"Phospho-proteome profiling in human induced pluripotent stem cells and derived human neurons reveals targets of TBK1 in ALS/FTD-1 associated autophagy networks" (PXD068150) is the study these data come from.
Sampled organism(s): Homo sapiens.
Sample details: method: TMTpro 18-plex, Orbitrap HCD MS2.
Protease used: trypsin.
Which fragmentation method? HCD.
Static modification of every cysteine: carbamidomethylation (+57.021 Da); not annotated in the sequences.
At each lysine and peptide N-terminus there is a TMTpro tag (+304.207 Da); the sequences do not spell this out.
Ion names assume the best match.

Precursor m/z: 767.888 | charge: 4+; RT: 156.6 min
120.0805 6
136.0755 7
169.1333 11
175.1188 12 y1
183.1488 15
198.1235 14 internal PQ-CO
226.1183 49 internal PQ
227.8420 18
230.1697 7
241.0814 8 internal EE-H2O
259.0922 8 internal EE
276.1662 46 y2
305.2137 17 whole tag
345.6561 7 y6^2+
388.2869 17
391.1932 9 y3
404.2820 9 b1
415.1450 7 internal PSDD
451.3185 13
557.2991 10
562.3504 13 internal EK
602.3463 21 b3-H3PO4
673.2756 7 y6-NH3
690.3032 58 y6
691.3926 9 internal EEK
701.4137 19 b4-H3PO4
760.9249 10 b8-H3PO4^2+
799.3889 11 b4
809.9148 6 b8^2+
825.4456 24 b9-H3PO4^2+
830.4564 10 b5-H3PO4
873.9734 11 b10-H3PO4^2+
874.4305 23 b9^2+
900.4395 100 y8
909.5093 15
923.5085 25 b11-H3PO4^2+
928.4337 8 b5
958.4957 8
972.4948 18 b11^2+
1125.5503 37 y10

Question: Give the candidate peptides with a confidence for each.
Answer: VS[Phospho]EVEEEKEPVPQPLPSDDTR (near certain)

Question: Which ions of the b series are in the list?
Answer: b1, b4, b5, b8, b9 and b11.

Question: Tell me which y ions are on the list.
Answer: y1, y2, y3, y6, y8 and y10.